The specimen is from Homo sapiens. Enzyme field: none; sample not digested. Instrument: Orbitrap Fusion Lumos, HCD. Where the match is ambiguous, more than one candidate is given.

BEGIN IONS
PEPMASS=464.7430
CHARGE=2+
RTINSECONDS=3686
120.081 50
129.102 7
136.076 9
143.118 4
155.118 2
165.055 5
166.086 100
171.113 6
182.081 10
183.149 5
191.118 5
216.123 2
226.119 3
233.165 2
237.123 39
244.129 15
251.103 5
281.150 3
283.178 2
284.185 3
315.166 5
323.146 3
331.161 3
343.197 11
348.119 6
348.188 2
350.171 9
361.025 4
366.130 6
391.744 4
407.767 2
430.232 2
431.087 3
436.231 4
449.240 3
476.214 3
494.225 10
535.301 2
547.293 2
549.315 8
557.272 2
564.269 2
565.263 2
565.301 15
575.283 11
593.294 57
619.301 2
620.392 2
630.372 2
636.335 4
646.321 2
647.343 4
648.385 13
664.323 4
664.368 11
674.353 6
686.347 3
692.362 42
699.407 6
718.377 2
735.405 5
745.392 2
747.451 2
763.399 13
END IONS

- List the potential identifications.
  * KDSYVVAF - secure

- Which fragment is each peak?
  y1 166.086, y2 237.123, b2 244.129, b3 331.161, b4 494.225, b5 593.294, b6 692.362, b7 763.399, b2-18 226.119, b4-18 476.214, b5-18 575.283, b6-18 674.353, b7-18 745.392, a5 565.301, a6 664.368, a7 735.405, VA-28 internal 143.118, VA internal 171.113, SY internal 251.103, DSY-18 internal 348.119, SYV internal 350.171, DSY internal 366.130, SYVV internal 449.240, Imm-F 120.081, Imm-Y 136.076

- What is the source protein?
  RNA-binding protein RO60 (RO60, P10155), residues 408 to 415.